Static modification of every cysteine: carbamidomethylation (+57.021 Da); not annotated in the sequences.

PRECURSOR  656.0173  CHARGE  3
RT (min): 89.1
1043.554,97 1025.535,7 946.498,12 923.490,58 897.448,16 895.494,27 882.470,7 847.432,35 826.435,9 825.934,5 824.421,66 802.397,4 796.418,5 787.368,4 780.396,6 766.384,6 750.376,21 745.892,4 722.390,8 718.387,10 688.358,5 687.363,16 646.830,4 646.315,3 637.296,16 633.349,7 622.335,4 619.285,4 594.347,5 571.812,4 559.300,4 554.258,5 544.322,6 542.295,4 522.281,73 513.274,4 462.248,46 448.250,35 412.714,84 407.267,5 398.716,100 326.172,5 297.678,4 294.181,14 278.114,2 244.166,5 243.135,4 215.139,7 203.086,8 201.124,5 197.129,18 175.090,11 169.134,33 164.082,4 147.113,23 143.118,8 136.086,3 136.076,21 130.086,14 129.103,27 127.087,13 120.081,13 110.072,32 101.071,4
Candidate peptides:
1. AMLSRQHVPVESSHLFK (0.99)
Modified residues: none
Theoretical neutral mass: 1965.0255 Da
Precursor error: +2.3 ppm
Explained intensity: 72%
Protein's organism: Homo sapiens
Measured neutral mass: 1965.030 Da
Residues whose order the peaks leave open: A1-M2, S4-R5
Marked peaks: 1043.554 y9 | 412.714 b7 2+ | 522.281 y9 2+ | 824.421 b7 | 923.490 b8 | 462.248 b8 2+ | 847.432 y7 | 169.134 internal VP-CO | 110.072 imm. H | 895.494 a8 | 129.103 y1-H2O | 147.113 y1 | 197.129 internal VP | 637.296 internal PVESSH | 687.363 b6 | 294.181 y2 | 130.086 y1-NH3 | 120.081 imm. F | 946.498 y8 | 175.090 a2 | 718.387 y6 | 826.435 y14 2+ iso1 | 203.086 b2 | 1025.535 y9-H2O | 882.470 y15 2+ | 780.396 b14 2+ | 544.322 y4 | 326.172 internal PVE | 201.124 internal LS | 825.934 y14 2+ | 407.267 y3 | 513.274 y9-H2O 2+ | 101.071 imm. Q | 571.812 y10 2+ | 559.300 b5

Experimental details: The analysed material came from Homo sapiens. Sample conditions: method: Q Exactive, LC-MS/MS. Enzyme: trypsin. For these spectra the fragmentation method was HCD.